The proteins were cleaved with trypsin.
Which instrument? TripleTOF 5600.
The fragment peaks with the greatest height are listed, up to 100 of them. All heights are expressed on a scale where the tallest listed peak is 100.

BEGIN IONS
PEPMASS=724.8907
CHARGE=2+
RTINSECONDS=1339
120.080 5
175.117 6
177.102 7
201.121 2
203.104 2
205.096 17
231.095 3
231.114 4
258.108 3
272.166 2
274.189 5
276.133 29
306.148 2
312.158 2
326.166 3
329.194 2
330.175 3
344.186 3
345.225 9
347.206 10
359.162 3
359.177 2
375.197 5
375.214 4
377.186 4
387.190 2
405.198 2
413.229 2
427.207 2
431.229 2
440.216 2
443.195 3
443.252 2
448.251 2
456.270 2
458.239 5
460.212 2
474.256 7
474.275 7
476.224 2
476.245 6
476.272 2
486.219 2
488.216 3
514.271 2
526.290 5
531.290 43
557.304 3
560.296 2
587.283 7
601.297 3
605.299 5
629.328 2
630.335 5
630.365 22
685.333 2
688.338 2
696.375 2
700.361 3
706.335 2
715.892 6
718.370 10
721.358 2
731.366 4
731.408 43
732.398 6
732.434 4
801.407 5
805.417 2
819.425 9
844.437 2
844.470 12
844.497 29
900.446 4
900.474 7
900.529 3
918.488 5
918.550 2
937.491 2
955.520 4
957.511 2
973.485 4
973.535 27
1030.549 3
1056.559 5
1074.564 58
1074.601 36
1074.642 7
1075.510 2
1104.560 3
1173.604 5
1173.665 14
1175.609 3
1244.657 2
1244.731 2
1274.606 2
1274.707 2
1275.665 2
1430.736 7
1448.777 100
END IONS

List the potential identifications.
GFAVTELTVGEAVR [99%]

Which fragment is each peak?
120.080,Imm-F
175.117,y1
177.102,a2
205.096,b2
258.108,internal-GEA
274.189,y2
276.133,b3
345.225,y3
347.206,a4
375.197,b4
387.190,internal-TVGE
443.252,internal-VTEL
458.239,b5-H2O
474.275,y4
476.245,b5
514.271,y5-NH3
531.290,y5
587.283,b6-H2O
605.299,b6
630.365,y6
696.375,y13++
700.361,b7-H2O
715.892,precursor-H2O++
718.370,b7
731.408,y7
801.407,b8-H2O
819.425,b8
844.497,y8
900.474,b9-H2O
918.488,b9
955.520,y9-H2O
957.511,b10-H2O
973.535,y9
1056.559,y10-H2O
1074.564,y10
1104.560,b11
1173.665,y11
1175.609,b12
1448.777,precursor

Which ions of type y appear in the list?
y1, y2, y3, y4, y5, y6, y7, y8, y9, y10, y11 and y13.

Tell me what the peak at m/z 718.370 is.
Ion b7 is the peak at m/z 718.370: the first 7 residues (GFAVTEL), charge 1+.